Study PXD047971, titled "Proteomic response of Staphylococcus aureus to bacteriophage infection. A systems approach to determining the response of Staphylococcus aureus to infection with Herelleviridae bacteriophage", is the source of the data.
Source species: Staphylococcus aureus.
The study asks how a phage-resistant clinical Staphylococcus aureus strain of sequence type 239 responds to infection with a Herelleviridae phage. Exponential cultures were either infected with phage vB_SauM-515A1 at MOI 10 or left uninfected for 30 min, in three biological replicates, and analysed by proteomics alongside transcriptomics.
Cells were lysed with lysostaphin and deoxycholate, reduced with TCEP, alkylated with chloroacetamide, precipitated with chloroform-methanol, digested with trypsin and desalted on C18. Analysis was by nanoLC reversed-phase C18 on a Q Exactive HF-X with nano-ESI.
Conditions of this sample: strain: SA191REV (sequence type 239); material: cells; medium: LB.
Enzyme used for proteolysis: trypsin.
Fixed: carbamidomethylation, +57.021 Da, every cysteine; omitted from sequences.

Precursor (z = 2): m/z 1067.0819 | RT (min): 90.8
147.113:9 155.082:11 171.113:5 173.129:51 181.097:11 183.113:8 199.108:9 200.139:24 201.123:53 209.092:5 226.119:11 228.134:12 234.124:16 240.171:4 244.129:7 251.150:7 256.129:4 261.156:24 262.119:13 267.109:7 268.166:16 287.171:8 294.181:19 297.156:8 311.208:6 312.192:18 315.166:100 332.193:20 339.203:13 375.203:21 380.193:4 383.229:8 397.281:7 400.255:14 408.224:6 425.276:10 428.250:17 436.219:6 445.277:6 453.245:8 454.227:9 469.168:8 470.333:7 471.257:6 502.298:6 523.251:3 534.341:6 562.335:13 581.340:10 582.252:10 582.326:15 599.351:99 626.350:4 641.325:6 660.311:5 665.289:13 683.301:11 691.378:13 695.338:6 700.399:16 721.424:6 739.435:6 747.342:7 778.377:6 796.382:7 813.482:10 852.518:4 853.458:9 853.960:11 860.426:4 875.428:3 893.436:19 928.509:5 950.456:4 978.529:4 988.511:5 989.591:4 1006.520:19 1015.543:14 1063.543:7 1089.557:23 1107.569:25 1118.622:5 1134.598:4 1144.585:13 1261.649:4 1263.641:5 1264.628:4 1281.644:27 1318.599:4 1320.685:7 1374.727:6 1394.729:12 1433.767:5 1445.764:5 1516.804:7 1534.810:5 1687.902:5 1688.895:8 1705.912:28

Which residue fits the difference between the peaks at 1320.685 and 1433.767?
A gap of 113.082 fits leucine or isoleucine (L/I), residue mass 113.084.

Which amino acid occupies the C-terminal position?
The residue is lysine (K).

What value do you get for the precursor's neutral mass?
2132.149 Da, where the mass equals 2 times (m/z − 1.00728).

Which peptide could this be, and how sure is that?
SLNIPTIIHESDLTPGLANK (99%)

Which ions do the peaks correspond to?
y1 = 147.113 | internal PG = 155.082 | internal GL = 171.113 | a2 = 173.129 | internal PT-H2O = 181.097 | b2-H2O = 183.113 | internal PT = 199.108 | internal LN-CO = 200.139 | b2 = 201.123 | internal LN = 228.134 | y2-NH3 = 244.129 | internal IH = 251.150 | internal TPG = 256.129 | y2 = 261.156 | internal HE = 267.109 | internal PGL = 268.166 | a3 = 287.171 | internal IPT-H2O = 294.181 | b3-H2O = 297.156 | internal IPT = 312.192 | b3 = 315.166 | y3 = 332.193 | internal PGLA = 339.203 | internal IHE = 380.193 | a4 = 400.255 | internal IPTI = 425.276 | b4 = 428.250 | y4 = 445.277 | internal PGLAN = 453.245 | internal HESD = 469.168 | y5 = 502.298 | internal PTIIH = 562.335 | y6-NH3 = 582.326 | y6 = 599.351 | b6 = 626.350 | y12++ = 641.325 | internal PTIIHE = 691.378 | y7 = 700.399 | b7-H2O = 721.424 | b7 = 739.435 | y8 = 813.482 | b8 = 852.518 | y16++ = 853.458 | y16++ iso1 = 853.960 | y9 = 928.509 | y10 = 1015.543 | b10 = 1118.622 | y11 = 1144.585 | y12-H2O = 1263.641 | y12-NH3 = 1264.628 | y12 = 1281.644 | b12 = 1320.685 | y13 = 1394.729 | b13 = 1433.767 | b14-H2O = 1516.804 | b14 = 1534.810 | y16-H2O = 1687.902 | b16 = 1688.895 | y16 = 1705.912

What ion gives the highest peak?
The ion at m/z 315.166 is b3, corresponding to the first 3 residues (SLN), charge 1+.